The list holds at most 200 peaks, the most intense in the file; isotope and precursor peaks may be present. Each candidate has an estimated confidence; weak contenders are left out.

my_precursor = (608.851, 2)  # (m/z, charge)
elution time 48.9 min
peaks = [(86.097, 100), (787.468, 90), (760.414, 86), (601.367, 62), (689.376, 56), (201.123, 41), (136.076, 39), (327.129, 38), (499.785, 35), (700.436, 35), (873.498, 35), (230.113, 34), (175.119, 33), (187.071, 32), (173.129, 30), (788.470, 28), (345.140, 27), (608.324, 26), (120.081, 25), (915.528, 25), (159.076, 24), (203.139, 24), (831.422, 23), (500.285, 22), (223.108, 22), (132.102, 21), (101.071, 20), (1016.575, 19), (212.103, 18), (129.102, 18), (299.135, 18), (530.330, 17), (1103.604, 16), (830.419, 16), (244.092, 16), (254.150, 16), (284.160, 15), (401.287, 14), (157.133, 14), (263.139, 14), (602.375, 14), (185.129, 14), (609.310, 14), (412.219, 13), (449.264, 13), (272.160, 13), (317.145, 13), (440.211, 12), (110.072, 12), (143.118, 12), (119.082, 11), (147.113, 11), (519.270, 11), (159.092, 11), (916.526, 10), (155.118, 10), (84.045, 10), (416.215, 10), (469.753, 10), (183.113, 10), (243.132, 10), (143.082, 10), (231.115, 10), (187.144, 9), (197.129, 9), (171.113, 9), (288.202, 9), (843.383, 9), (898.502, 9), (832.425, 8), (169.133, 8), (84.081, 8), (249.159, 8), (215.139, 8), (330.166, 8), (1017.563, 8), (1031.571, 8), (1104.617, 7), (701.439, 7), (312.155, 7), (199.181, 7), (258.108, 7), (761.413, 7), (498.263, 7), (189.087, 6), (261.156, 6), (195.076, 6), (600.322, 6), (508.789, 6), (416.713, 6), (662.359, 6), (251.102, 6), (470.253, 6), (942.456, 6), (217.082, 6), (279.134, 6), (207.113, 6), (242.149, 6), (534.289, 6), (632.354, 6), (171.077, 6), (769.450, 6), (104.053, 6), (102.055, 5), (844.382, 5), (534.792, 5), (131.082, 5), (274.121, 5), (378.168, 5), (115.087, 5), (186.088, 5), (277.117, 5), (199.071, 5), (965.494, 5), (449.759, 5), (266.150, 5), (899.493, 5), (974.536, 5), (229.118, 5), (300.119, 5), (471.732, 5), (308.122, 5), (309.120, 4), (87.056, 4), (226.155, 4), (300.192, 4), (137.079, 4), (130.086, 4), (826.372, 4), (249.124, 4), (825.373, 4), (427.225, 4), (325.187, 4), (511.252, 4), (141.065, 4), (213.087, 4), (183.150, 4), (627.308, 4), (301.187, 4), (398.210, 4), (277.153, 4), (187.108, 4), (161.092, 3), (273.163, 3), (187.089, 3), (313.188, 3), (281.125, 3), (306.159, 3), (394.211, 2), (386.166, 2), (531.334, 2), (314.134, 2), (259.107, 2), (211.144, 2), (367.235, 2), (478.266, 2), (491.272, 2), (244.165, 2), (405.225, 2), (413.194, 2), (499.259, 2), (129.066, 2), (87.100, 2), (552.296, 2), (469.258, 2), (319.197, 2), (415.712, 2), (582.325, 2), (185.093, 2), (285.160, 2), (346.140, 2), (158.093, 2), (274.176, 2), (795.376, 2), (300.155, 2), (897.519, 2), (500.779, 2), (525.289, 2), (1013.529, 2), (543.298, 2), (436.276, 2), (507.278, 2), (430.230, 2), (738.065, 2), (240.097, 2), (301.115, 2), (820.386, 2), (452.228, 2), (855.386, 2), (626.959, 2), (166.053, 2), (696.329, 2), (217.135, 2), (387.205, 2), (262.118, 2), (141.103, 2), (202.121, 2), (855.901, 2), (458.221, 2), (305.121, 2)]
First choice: LSTQSVAELLR [confident]
PTMs: none; Calculated monoisotopic mass: 1215.6823 Da; Cleavages seen: 10 of 10; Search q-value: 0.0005; From protein: NAD(+) kinase (PSYICH_LOCUS14739, A0A9P0DDV8); Protein's organism: Psylliodes chrysocephalus; Measured neutral mass: 1215.687 Da
Annotation:
imm(E-H2O): 84.05
imm(L/I): 86.10
imm(L/I) iso1: 87.10
imm(Q): 101.07
imm(E): 102.06
y1-NH3: 158.09
a2: 173.13
y1: 175.12
b2-H2O: 183.11
b2: 201.12
a3: 274.18
b3-H2O: 284.16
b3-H2O iso1: 285.16
y2: 288.20
internal STQ-H2O: 299.14
internal VAE: 300.16
y5^2: 301.19
internal STQ: 317.15
y3: 401.29
b4-H2O: 412.22
internal TQSV: 416.22
b4: 430.23
y8-H2O^2: 449.26
y9-H2O^2: 499.79
y9-H2O^2 iso1: 500.29
y9^2: 508.79
y4: 530.33
y4 iso1: 531.33
y10-H2O^2: 543.30
y5: 601.37
y5 iso1: 602.38
y6: 700.44
y6 iso1: 701.44
y7-H2O: 769.45
y7: 787.47
y7 iso1: 788.47
y8-H2O: 897.52
y8-NH3: 898.50
y8: 915.53
y8 iso1: 916.53
y9: 1016.58
y10: 1103.60

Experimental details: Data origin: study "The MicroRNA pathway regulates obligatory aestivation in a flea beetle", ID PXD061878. This one is from Psylliodes chrysocephalus. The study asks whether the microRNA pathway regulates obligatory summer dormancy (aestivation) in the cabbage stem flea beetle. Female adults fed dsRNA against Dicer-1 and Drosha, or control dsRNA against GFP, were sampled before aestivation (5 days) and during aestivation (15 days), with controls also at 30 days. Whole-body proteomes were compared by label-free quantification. Experimental condition: material: whole body, adult females (pool of 4). Protein digestion was performed with trypsin. Spectra from Q Exactive, fragmentation method HCD.